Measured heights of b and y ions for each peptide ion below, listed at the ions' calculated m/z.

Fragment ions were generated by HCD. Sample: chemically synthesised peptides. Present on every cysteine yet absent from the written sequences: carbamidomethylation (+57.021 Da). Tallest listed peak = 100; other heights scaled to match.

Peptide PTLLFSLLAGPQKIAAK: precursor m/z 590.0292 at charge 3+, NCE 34
147.113 47 y1
199.108 58 b2
218.150 28 y2
289.187 19 y3
312.192 37 b3
378.242 30 y7(2+)
402.271 9 y4
406.753 36 y8(2+)
425.276 25 b4
442.272 31 y9(2+)
498.814 20 y10(2+)
530.366 6 y5
555.356 8 y11(2+)
572.344 16 b5
598.872 23 y12(2+)
659.376 30 b6
672.406 55 y13(2+)
728.948 42 y14(2+)
755.477 49 y7
772.460 26 b7
785.490 48 y15(2+)
812.499 96 y8
836.014 36 y16(2+)
883.536 100 y9
885.544 13 b8
996.620 38 y10
1109.704 12 y11
1196.736 11 y12
1343.805 10 y13

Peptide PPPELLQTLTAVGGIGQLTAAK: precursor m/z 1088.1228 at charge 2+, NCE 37
147.113 74 y1
195.113 50 b2
218.150 83 y2
289.187 71 y3
390.235 100 y4
421.208 64 b4
503.319 54 y5
534.292 60 b5
647.376 54 b6
688.399 82 y7
801.483 19 y8
858.504 48 y9
915.526 91 y10
989.567 27 b9
1014.594 31 y11
1039.596 25 y21(2+)
1090.614 24 b10
1161.651 28 b11
1186.679 41 y13
1260.720 52 b12
1299.763 28 y14
1374.763 25 b14
1400.811 28 y15

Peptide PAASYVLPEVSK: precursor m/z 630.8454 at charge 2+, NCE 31
147.113 25 y1
169.097 49 b2
234.145 10 y2
240.134 34 b3
327.166 13 b4
333.213 3 y3
490.230 7 b5
511.282 3 y9(2+)
559.309 100 y5
589.298 10 b6
672.393 18 y6
702.382 12 b7
771.461 16 y7
934.524 12 y8
1021.556 11 y9
1092.594 19 y10
1163.631 9 y11

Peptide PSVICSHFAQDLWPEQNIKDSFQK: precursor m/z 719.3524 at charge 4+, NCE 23
147.113 12 y1
185.092 24 b2
284.160 18 b3
391.187 16 b7(2+)
397.245 6 b4
464.721 17 b8(2+)
490.264 6 y8(2+)
500.239 11 b9(2+)
509.272 11 y4
554.293 12 y9(2+)
564.269 15 b10(2+)
583.293 5 y14(3+)
621.782 52 b11(2+)
624.299 6 y5
667.341 100 y11(2+)
678.324 34 b12(2+)
698.681 13 y17(3+)
752.394 17 y6
760.381 47 y12(2+)
771.364 26 b13(2+)
773.378 27 y19(3+)
789.379 10 b20(3+)
816.923 18 y13(2+)
826.722 18 y20(3+)
864.416 28 y21(3+)
874.436 16 y14(2+)
897.439 48 y22(3+)
926.450 32 y23(3+)
938.465 12 y15(2+)
948.441 19 b16(2+)
973.984 14 y16(2+)
1333.675 8 y11